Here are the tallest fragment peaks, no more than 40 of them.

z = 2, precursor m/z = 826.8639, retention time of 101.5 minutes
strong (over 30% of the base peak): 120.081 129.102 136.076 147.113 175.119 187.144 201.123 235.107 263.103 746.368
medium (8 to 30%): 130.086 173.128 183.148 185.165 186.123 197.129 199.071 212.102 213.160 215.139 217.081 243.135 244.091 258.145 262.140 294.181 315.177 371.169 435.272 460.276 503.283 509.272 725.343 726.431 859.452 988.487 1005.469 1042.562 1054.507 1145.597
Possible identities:
* DFDTDAEINEQLDK | confident, 99%
Modifications: none; Monoisotopic mass: 1651.7213 Da; Share of listed intensity explained: 39%; Cleavages seen: 7 of 13; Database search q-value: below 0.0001; Protein match: Trafficking protein particle complex subunit (G4VMI7); Protein positions: 32-45
Fragment assignments: 147.11 = y1+ | 262.14 = y2+ | 503.28 = y4+ | 746.37 = y6+ | 859.45 = y7+ | 988.49 = y8+ | 263.10 = b2+ | 129.10 = y1-H2O+ | 130.09 = y1-NH3+ | 235.11 = a2+ | 120.08 = immonium F

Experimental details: The biological source of the sample is Schistosoma mansoni. Experimental condition: material: male posterior third (back end); time: adult, 45 days after mouse infection; sex: male. Peptides were generated by digestion with trypsin.